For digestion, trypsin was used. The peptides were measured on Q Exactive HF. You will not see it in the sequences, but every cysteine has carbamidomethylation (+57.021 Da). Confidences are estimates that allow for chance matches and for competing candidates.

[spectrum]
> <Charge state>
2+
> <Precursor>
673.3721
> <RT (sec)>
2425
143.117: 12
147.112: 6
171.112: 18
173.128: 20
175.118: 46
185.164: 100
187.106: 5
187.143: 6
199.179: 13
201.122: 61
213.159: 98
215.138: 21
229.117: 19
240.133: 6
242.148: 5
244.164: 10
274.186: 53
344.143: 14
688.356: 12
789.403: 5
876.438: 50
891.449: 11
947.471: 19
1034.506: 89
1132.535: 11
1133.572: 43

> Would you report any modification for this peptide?
Modifications to report: none.

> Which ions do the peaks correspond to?
175.118: y1 +R, 274.186: y2 +V, 688.356: y6, 789.403: y7 +T, 876.438: y8 +S, 947.471: y9 +A, 1034.506: y10 +S, 1133.572: y11 +V, 213.159: b2 +VL, 185.164: a2, 173.128: int TV-28, 187.106: int VS, 201.122: int TV, 229.117: int VE

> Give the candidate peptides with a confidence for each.
VLVSASTVEADVR
Confidence in the match: very high, 99%
Other candidates: -

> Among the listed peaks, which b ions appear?
b2.

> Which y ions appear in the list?
y1, y2, y6, y7, y8, y9, y10 and y11.

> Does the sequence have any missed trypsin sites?
Count: 0.

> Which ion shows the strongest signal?
For m/z 185.164, the assignment is a2: the first 2 residues (VL), charge 1+, minus CO.